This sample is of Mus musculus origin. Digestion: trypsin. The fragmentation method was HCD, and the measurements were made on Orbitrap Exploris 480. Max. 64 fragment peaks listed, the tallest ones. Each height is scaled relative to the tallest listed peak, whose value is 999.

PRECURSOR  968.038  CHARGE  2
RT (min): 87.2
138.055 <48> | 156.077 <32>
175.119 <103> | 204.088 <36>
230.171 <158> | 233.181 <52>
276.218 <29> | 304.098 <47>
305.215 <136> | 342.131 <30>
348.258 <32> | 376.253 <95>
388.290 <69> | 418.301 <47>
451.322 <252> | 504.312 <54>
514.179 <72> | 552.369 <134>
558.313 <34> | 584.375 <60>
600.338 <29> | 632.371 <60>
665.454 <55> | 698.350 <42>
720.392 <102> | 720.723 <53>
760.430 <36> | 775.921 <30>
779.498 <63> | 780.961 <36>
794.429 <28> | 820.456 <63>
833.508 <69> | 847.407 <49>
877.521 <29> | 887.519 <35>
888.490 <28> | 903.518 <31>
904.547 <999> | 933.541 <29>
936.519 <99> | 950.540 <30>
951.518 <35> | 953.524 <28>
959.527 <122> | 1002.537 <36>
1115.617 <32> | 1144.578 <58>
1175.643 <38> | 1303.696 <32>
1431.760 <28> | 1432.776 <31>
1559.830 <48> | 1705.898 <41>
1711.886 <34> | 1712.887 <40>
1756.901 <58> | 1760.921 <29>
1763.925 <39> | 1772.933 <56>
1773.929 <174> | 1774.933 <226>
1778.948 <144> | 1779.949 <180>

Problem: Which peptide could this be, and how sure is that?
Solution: [+304.2071]-AQQQQNLSGLSTLSR
How sure: 99%
Competing matches: none found

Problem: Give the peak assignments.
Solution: 175.119 y1+ +R | 820.456 y8+ | 933.541 y9+ +L | 1175.643 y11+ +QN | 1303.696 y12+ +Q | 1431.760 y13+ +Q | 1559.830 y14+ +Q | 376.253 b1+ +[+304.2071]-A | 504.312 b2+ +Q | 632.371 b3+ +Q | 760.430 b4+ +Q | 888.490 b5+ +Q | 1002.537 b6+ +N | 1115.617 b7+ +L | 348.258 a1+ | 959.527 precursor-NH3++ | 305.215 cleaved tag

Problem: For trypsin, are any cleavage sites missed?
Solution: Zero.